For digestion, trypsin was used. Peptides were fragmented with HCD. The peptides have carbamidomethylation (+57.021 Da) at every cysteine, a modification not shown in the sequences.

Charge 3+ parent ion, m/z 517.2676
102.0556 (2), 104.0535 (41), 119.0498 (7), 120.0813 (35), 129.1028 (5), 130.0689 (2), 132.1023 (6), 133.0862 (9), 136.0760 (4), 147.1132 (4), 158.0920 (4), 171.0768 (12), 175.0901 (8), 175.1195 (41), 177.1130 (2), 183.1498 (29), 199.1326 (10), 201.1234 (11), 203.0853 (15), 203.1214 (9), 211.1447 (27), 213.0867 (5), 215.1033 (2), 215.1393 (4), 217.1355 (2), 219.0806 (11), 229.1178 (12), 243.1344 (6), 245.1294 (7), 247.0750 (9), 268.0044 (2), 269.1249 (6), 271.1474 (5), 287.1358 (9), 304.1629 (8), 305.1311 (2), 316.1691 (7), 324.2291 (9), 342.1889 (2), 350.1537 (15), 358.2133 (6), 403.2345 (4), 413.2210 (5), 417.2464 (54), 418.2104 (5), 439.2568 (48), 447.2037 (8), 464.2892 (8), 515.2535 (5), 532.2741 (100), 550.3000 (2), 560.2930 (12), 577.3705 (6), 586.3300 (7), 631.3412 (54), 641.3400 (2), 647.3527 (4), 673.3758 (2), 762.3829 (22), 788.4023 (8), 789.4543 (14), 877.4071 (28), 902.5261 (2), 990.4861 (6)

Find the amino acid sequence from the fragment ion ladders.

Precursor m/z 517.2676, charge 3+, neutral mass 1548.781 Da.

y-ion ladder, read starting at the C-terminus, from H2O plus a proton (19.018):
y1 175.1195: +156.1017 = R
y2 304.1629: +129.0434 = E
y3 417.2464: +113.0835 = L/I
y4 532.2741: +115.0277 = D
y5 631.3412: +99.0671 = V
y6 762.3829: +131.0417 = M
y7 877.4071: +115.0242 = D
y8 990.4861: +113.0790 = L/I
Beyond the last y ion, up to the whole peptide (MH+): 559.30 = a gap of unknown composition

b series, read from the N-terminus, beginning at a proton (1.007):
b2 203.0853: +202.0780 = possibly A + M, or D + S, or T + T (order not shown)
b3 350.1537: +147.0684 = F
b4 447.2037: +97.0500 = P
b5 560.2930: +113.0893 = L/I
b6 673.3758: +113.0828 = L/I
b7 788.4023: +115.0265 = D

Combined: [gap 202.0780]FPLLDMVDLER. These steps give only the mass of each gap. L = Leu or Ile.

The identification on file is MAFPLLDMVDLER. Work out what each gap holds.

202.0780 Da is MA, whose residues add up to 202.078.
Whole peptide: calculated 1548.768 Da, measured 1548.781.

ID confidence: 99%
Peak labels:
y1 175.12
y2 304.16
y3 417.25
y4 532.27
y5 631.34
y6 762.38
y7 877.41
y8 990.49
b2 203.09
b3 350.15
b4 447.20
b5 560.29
b6 673.38
b7 788.40
y1-NH3 158.09
y2-NH3 287.14
a2 175.09
int PL-CO 183.15
int LD-CO 201.12
int PL 211.14
int VD 215.10
int LE-CO 215.14
int FP-CO 217.14
int DM-CO 219.08
int LD 229.12
int LE 243.13
int FP 245.13
int DM 247.08
int PLL 324.23
int FPL 358.21
int PLLD 439.26
imm E 102.06
imm M 104.05
imm F 120.08